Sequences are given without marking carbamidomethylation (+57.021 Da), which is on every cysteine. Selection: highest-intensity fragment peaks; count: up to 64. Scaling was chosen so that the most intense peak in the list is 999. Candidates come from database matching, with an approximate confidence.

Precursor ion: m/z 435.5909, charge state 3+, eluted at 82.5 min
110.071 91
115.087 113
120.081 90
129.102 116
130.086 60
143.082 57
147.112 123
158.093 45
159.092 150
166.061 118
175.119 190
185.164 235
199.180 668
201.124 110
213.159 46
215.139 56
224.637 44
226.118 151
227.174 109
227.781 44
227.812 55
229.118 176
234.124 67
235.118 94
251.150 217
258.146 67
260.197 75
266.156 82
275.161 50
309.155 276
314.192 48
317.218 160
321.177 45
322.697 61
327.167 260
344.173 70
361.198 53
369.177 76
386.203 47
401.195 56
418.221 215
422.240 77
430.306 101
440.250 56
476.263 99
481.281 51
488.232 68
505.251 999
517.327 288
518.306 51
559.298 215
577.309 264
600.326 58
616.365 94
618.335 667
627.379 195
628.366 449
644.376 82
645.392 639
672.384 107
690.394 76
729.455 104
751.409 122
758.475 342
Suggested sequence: LVVELPHPVSSK
Chance of being right: 0.90
PTMs: none
Chemical formula: C60H101N15O17
Monoisotopic mass: 1303.7500 Da
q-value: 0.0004
Protein: Prostaglandin reductase-3 (Ptgr3, Q8BGC4)
Species: Mus musculus
Residues whose order the peaks leave open: L1-V2, V3-L5, P6-V9
Peaks accounted for: {"a2": 185.164, "y1": 147.112, "y7": 751.409, "y1-H2O": 129.102, "immonium H": 110.071, "y1-NH3": 130.086, "b2": 213.159, "y3": 321.177}

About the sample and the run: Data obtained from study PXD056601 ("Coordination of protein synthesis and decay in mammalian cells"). Derived from Mus musculus. Protein digestion was performed with trypsin. Instrument = Orbitrap Exploris 480; fragmentation = HCD.